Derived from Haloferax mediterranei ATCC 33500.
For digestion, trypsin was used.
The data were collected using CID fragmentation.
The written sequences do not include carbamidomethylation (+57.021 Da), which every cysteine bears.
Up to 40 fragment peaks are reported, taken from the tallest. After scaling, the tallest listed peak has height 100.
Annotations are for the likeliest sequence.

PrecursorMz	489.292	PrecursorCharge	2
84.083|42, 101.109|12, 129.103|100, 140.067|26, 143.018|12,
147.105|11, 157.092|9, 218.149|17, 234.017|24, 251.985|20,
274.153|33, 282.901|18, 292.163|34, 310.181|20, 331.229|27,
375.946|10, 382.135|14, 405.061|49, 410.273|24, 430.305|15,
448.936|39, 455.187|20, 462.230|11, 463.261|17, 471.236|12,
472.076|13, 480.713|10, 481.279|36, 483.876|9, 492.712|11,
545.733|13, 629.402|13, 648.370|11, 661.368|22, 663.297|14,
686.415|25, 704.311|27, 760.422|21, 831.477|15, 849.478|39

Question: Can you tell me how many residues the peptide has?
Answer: Residues: 9.

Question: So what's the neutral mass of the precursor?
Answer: Mass (neutral) 976.569 Da, computed as (m/z − 1.00728) × 2.

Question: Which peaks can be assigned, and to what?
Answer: y2 +AK 218.149, y3 +I 331.229, y4 +V 430.305, y6 +QA 629.402, y7 +G 686.415, y8 +Y 849.478, b2 +KY 292.163, b7 760.422, b8 +A 831.477, y1-H2O 129.103, b2-H2O 274.153, a1 101.109

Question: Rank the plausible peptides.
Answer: {"KYGQAVIAK": "very high, 99%"}

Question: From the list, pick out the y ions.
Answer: y2, y3, y4, y6, y7 and y8.

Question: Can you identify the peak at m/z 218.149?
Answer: The ion y2 accounts for m/z 218.149: the last 2 residues (AK), charge 1+.

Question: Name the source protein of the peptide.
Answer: Uncharacterized protein (HFX_2807, I3R8C0), residues 18 to 26.